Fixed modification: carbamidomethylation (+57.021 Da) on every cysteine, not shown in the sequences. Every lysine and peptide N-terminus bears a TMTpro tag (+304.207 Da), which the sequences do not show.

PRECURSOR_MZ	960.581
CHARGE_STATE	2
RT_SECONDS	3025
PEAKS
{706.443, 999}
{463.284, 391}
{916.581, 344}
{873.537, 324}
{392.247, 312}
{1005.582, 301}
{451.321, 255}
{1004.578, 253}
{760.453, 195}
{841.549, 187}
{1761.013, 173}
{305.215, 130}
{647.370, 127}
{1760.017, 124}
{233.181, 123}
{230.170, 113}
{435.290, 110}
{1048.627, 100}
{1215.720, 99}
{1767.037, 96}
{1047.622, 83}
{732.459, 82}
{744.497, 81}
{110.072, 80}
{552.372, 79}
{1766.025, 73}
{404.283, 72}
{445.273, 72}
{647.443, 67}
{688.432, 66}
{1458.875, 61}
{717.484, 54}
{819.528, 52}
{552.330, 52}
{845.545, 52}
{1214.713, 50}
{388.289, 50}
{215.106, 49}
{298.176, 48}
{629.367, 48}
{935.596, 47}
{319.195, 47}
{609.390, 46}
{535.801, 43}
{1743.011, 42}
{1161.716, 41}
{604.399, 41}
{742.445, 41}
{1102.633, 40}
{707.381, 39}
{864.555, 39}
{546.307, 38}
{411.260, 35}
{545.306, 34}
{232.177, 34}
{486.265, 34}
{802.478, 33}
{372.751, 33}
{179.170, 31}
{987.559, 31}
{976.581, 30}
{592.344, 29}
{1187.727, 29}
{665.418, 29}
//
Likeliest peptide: SAPSLLMPLPGTK [99%]
Modifications: only the fixed ones
Chemical formula: C75[13C]14H152N16[15N]4O23S
Bond coverage: 11 of 12
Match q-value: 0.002
Organism: Homo sapiens
Peptide ends: one end was not made by the enzyme
Order not fixed by the main ion series: P3-S4
Ions assigned: 298.176 (PSL internal), 305.215 (tag ion), 392.247 (b1), 411.260 (PSLL internal), 435.290 (a2), 445.273 (b2-18), 451.321 (y1), 463.284 (b2), 552.372 (y2), 609.390 (y3), 647.370 (b4), 688.432 (y4-18), 706.443 (y4), 732.459 (a5), 742.445 (b5-18), 760.453 (b5), 819.528 (y5), 845.545 (a6), 873.537 (b6), 916.581 (y6), 976.581 (a7), 1004.578 (b7), 1005.582 (b7 iso1), 1047.622 (y7), 1048.627 (y7 iso1), 1214.713 (b9)

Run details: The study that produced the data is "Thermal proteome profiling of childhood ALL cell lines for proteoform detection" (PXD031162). The sample material stems from Homo sapiens. Recorded for this sample: material: cells; health: childhood B cell precursor acute lymphoblastic leukemia; extract: soluble protein after heat treatment; fraction: 57. Enzyme used for proteolysis: trypsin. Fragmentation: HCD; instrument: Q Exactive HF.